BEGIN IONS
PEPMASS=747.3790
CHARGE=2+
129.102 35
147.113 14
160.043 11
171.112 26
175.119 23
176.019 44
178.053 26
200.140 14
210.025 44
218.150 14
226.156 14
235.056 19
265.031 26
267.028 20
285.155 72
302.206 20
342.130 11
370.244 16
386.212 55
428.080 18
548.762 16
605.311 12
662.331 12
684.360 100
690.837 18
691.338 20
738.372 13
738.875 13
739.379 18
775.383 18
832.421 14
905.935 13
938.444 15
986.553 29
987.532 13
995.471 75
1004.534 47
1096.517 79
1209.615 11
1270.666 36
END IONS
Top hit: IGNLTGYC[Carbamidomethyl]TKPNR
Est. probability: 0.99
Mods: carbamidomethylation on C8
Calculated monoisotopic mass: 1492.7456 Da
Mass error: -1.5 ppm
Order not shown by the fragments: C8-K10, P11-N12
Peak annotations: 1096.517 y(9); 995.471 y(8); 285.155 b(3); 386.212 y(3); 171.112 b(2); 175.119 y(1); 691.338 y(12)^2 13C; 690.837 y(12)^2; 775.383 y(6); 739.379 parent-H2O^2 13C2; 548.762 y(9)^2; 938.444 y(7); 226.156 int KP; 738.875 parent-H2O^2 13C; 738.372 parent-H2O^2; 662.331 y(11)^2; 605.311 y(10)^2; 1209.615 y(10)

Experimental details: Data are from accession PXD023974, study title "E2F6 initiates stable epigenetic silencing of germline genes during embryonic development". Derived from Mus musculus. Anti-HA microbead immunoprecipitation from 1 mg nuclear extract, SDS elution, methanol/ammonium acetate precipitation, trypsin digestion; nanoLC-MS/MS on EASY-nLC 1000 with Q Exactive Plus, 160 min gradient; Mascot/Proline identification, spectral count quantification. Sample conditions: strain: E14TG2a embryonic stem cells; material: nuclear extract; genotype: control (no tagged E2F6); treatment: anti-HA immunoprecipitation. Acquisition instrument: Q Exactive Plus.